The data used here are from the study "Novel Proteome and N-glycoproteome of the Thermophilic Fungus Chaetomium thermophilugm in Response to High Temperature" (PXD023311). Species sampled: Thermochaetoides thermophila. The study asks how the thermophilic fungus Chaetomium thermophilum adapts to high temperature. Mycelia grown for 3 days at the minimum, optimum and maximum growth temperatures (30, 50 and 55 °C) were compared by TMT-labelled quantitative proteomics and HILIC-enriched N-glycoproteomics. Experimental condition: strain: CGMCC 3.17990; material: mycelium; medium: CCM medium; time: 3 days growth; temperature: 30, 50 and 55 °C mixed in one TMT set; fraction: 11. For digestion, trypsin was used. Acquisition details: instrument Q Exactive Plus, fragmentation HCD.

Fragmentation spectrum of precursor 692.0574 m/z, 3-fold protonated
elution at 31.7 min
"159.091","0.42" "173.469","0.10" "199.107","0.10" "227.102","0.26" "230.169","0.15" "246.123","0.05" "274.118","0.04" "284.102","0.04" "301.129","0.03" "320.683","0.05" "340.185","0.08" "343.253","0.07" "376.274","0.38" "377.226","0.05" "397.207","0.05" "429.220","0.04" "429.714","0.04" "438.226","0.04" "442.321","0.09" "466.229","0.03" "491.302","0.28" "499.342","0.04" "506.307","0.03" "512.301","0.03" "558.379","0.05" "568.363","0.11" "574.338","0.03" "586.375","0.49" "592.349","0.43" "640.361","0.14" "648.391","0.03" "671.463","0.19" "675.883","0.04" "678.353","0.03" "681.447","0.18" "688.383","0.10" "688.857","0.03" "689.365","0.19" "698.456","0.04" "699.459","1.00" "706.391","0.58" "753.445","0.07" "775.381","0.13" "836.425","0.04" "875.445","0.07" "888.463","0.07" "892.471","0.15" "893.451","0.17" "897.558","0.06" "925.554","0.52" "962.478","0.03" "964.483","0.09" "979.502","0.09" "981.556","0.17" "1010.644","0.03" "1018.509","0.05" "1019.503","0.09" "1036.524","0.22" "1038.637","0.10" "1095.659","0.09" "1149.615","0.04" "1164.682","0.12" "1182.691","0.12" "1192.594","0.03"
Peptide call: [+229.1629]-LVGSIPELGSWNTN[+0.9840]K[+229.1629]
Probability: 0.99
Molecular formula: C88[13C]8H154N20[15N]2O28
Cleavages seen: 13 of 14
Species: Chaetomium thermophilum
Residues the ladder does not order: P6-E7
Assigned peaks: immonium W 159.091, internal PE-CO 199.107, internal PE 227.102, intact tag 230.169, internal SW-CO 246.123, internal SW 274.118, internal WN 301.129, internal IPE 340.185, b1 343.253, y1 376.274, internal PELG 397.207, y5-NH3(2+) 438.226, b2 442.321, y2 491.302, b3 499.342, a4 558.379, b4-H2O 568.363, y3-H2O 574.338, b4 586.375, y3 592.349, a5 671.463, b5-H2O 681.447, y4-H2O 688.383, y4-NH3 689.365, b5 699.459, y4 706.391, y5-NH3 875.445, y5 892.471, a7 897.558, b7 925.554, y6-NH3 962.478, y6 979.502, a8 1010.644, y7-H2O 1018.509, y7-NH3 1019.503, y7 1036.524, b8 1038.637, b9 1095.659, y8 1149.615, b10-H2O 1164.682, b10 1182.691